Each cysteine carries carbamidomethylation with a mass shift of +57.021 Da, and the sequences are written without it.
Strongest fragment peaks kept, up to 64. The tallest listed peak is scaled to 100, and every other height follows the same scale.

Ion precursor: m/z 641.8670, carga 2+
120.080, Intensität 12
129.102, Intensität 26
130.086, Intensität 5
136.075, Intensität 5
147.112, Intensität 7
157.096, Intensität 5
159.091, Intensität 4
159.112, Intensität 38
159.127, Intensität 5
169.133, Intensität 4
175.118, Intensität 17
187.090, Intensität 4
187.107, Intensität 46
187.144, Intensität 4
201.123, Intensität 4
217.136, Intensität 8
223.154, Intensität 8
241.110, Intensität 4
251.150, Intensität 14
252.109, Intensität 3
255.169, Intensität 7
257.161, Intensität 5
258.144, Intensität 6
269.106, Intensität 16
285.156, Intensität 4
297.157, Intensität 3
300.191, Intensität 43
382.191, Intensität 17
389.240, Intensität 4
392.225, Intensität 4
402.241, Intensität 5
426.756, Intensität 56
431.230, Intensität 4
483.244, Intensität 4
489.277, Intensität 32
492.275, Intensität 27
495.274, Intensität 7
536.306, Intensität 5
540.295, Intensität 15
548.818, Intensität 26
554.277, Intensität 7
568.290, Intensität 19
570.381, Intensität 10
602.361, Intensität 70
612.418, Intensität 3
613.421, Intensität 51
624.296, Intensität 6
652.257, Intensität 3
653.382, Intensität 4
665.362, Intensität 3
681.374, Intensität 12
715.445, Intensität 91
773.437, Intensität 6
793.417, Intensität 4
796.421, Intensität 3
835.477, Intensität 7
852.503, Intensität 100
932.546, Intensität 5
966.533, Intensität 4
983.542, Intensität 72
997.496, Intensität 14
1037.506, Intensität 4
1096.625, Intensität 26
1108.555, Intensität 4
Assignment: SVIMHLLSQVR - 99%
Mods: none; Share of listed intensity explained: 75%; Protein: Oxysterol-binding protein-related protein 9 (OSBPL9, Q96SU4); Neutral mass: 1281.719 Da
Matched peaks: y7 = 852.50 | y6 = 715.45 | y8 = 983.54 | y5 = 602.36 | y7^2 = 426.76 | b2 = 187.11 | b3 = 300.19 | a2 = 159.11 | y4 = 489.28 | y8^2 = 492.28 | y9 = 1096.63 | y9^2 = 548.82 | b5 = 568.29 | internal IMH = 382.19 | y1 = 175.12 | internal MH = 269.11 | a5 = 540.30 | internal HL = 251.15 | b6 = 681.37 | internal HL-CO = 223.15 | y7-NH3 = 835.48 | internal IMHL = 495.27 | y2-NH3 = 257.16 | y3 = 402.24 | internal LS = 201.12 | b4 = 431.23 | internal MH-CO = 241.11 | a6 = 653.38

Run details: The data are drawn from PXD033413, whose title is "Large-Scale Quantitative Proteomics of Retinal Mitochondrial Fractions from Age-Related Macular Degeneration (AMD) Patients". Organism: Homo sapiens. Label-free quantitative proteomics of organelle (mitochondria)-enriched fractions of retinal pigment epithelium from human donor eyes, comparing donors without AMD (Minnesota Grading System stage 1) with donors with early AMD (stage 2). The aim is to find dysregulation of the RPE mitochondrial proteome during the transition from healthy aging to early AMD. Conditions of this sample: material: retinal pigment epithelium, organelle-enriched fraction; clinical group: no AMD (Minnesota Grading System stage 1). Proteins were digested with trypsin. Analysis was carried out on Orbitrap Fusion Lumos.